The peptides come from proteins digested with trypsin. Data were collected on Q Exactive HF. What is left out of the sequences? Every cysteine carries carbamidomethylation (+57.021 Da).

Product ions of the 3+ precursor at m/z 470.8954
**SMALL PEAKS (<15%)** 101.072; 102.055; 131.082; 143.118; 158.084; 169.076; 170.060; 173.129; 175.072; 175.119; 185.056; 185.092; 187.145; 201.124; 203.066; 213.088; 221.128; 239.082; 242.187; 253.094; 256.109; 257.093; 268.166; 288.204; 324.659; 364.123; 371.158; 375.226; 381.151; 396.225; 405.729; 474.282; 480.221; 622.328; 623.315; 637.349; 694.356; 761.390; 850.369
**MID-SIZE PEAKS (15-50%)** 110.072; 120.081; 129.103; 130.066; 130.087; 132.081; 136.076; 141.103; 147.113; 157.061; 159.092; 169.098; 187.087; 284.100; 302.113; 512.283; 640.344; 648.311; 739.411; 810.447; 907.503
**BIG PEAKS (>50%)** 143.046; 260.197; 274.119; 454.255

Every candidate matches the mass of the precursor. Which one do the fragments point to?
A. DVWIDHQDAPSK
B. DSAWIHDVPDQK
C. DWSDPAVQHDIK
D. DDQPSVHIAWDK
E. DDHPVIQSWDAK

It is C, DWSDPAVQHDIK.

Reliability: 99%
Ion assignments: y1 147.113, y2 260.197, y3 375.226, y4 512.283, y5 640.344, y6 739.411, y7 810.447, y7^2 405.729, y8 907.503, y8^2 454.255, b2 302.113, y1-18 129.103, y1-17 130.087, y2-18 242.187, y5-18 622.328, y5-17 623.315, b2-18 284.100, a2 274.119, PA-28 internal 141.103, PA internal 169.098, SD-28 internal 175.072, SD-18 internal 185.056, DP-28 internal 185.092, SD internal 203.066, DP internal 213.088, HD internal 253.094, PAV internal 268.166, SDPA internal 371.158, QHD internal 381.151, PAVQ internal 396.225, VQHD internal 480.221, PAVQHD internal 648.311, Q immonium 101.072, H immonium 110.072, W immonium 159.092